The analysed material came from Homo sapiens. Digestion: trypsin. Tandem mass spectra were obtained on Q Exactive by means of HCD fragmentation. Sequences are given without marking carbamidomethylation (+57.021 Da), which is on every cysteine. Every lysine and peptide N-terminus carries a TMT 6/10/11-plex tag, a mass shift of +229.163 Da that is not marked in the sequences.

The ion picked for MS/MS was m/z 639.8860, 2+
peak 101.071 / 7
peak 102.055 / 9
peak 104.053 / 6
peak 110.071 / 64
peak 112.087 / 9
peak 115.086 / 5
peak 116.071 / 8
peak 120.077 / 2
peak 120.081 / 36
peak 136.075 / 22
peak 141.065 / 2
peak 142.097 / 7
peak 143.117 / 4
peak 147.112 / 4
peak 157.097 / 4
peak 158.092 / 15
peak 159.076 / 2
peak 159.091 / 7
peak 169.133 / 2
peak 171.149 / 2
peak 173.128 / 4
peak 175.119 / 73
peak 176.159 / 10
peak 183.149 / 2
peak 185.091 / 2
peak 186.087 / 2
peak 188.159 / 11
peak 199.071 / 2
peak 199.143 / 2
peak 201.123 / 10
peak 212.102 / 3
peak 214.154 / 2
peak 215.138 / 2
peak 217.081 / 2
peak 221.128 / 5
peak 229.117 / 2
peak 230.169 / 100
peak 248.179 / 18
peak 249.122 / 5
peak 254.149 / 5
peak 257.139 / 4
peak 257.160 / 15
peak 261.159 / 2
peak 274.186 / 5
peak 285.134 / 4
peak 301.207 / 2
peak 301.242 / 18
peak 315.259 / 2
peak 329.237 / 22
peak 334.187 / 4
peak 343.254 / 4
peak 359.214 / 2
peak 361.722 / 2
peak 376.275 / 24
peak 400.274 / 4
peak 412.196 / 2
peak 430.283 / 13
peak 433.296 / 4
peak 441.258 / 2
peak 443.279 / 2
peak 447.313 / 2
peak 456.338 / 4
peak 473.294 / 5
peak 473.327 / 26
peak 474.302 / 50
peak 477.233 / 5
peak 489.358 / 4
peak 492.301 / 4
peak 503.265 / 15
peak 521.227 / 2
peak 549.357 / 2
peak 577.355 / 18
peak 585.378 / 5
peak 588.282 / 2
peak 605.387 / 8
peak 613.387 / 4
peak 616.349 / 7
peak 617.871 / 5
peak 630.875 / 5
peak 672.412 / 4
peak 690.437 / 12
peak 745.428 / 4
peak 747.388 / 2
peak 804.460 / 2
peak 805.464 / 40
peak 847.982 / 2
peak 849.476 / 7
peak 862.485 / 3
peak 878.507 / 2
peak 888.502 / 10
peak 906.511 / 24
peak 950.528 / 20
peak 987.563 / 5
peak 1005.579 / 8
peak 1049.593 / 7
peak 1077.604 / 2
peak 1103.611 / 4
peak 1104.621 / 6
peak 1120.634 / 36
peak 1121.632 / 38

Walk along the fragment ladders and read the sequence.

For precursor m/z 639.8860 and charge 2+: neutral mass 1277.757 Da.

y series, read from the C-terminus, starting from water plus a proton (19.018):
y1 175.119: +156.101 = R
y2 274.186: +99.067 = V
y4 474.302: +200.116 = maybe L/I + S, or T + V; order not shown
y 849.476: +375.174 = a stretch of undetermined residues
y 950.528: +101.052 = T
Subtracting the last y ion from MH+: 328.24 = V with the terminal +229.16

The b series goes from the N-terminus, and its starting value is a proton (1.007):
b1 329.237: +328.230 = V with the terminal +229.16
b2 430.283: +101.046 = T
b3 577.355: +147.072 = F
b4 690.437: +113.082 = L/I
b5 805.464: +115.027 = D
b6 906.511: +101.047 = T
b7 1005.579: +99.068 = V
Delta mass, final b ion to full peptide (MH+ minus water): 255.18 = maybe R + V; order not shown

VTFLDTVVR matches; calculated mass 1277.755 Da. These steps cannot tell L from I.

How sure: 0.99
Fragment assignments: 112.087 [imm. R-NH3], 120.081 [imm. F], 158.092 [y1-NH3], 175.119 [y1], 230.169 [intact tag], 257.160 [y2-NH3], 274.186 [y2], 301.242 [a1], 329.237 [b1], 430.283 [b2], 474.302 [y4], 477.233 [int TFLD], 549.357 [a3], 577.355 [b3], 630.875 [prec-H2O++], 690.437 [b4], 805.464 [b5], 849.476 [y7], 888.502 [b6-H2O], 906.511 [b6], 950.528 [y8], 987.563 [b7-H2O], 1005.579 [b7]